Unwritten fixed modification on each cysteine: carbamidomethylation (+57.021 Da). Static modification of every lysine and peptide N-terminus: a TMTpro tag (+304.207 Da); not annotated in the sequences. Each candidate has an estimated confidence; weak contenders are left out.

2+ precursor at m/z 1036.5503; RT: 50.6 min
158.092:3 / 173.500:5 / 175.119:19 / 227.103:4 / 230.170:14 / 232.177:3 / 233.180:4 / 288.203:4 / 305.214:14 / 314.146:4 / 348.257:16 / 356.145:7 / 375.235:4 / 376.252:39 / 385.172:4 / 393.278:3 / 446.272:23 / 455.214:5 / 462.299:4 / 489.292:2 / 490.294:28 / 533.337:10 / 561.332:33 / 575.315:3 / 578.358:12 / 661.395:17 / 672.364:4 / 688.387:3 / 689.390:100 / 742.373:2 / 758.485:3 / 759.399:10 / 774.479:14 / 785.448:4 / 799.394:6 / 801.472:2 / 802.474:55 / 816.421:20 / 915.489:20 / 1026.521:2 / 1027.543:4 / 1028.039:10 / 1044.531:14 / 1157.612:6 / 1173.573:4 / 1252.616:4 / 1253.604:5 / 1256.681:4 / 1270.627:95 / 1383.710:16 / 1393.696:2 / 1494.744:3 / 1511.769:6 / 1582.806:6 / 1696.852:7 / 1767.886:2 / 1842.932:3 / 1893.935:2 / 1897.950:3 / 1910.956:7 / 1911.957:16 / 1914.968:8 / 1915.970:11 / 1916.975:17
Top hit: ANAQIPEEVGPSEASLR
Assignment confidence: firm
Mods: only the fixed ones
Calculated monoisotopic mass: 2071.0870 Da
Mass error: -0.5 ppm
Bonds covered: 15 of 16
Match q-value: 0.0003
Measured neutral mass: 2071.086 Da
Stretches of unproven order: P11-S12
Matched peaks:
- y1-NH3, 158.092
- y1, 175.119
- int PE, 227.103
- y2, 288.203
- whole tag, 305.214
- int NAQ, 314.146
- a1, 348.257
- int PEE, 356.145
- y3, 375.235
- b1, 376.252
- int PSEA, 385.172
- y4, 446.272
- int PEEV, 455.214
- a2, 462.299
- b2, 490.294
- a3, 533.337
- b3, 561.332
- y5, 575.315
- a4, 661.395
- b4-NH3, 672.364
- b4, 689.390
- y7-NH3, 742.373
- y7, 759.399
- a5, 774.479
- b5-NH3, 785.448
- y8-NH3, 799.394
- b5, 802.474
- y8, 816.421
- y9, 915.489
- y10-H2O, 1026.521
- parent-H2O++, 1027.543
- parent-NH3++, 1028.039
- y10, 1044.531
- b8, 1157.612
- y11, 1173.573
- y12-H2O, 1252.616
- y12-NH3, 1253.604
- b9, 1256.681
- y12, 1270.627
- y13, 1383.710
- y14-NH3, 1494.744
- y14, 1511.769
- y15, 1582.806
- y16, 1696.852
- b15-NH3, 1767.886

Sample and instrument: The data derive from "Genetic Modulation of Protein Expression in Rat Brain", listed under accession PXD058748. Source species: Rattus norvegicus. Conditions of this sample: material: whole brain. The proteins were cleaved with trypsin. Acquisition: HCD on Orbitrap Fusion.